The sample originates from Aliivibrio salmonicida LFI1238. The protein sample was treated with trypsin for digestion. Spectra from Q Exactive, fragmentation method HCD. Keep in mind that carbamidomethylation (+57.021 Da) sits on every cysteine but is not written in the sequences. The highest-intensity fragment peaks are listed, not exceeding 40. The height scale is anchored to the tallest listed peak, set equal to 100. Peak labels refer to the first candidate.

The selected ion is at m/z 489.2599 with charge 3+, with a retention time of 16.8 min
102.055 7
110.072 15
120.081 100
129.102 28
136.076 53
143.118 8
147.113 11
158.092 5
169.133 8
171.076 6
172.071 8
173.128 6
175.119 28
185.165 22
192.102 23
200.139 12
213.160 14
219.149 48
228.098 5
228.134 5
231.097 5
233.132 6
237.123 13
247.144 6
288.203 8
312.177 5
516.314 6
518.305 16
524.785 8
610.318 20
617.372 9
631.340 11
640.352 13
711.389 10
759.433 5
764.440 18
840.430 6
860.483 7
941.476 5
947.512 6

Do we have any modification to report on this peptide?
Nope.

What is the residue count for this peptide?
Its length is 13 residues.

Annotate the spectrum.
102.055 imm(E), 120.081 imm(F), 158.092 y1-NH3, 172.071 int(GN), 175.119 y1, 185.165 int(VL-CO), 213.160 int(VL), 219.149 a2, 247.144 b2, 288.203 y2, 516.314 y4, 524.785 y9 2+, 610.318 y11 2+, 631.340 y5, 759.433 y6, 860.483 y7, 947.512 y8

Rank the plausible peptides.
FVGNTSTKDEVLR, 99%
Looks chimeric with: YTGSITEAGGTIHR, 3+, precursor 488.25. Ions: 312.177 y2, 640.352 y6, 711.389 y7, 840.430 y8, 941.476 y9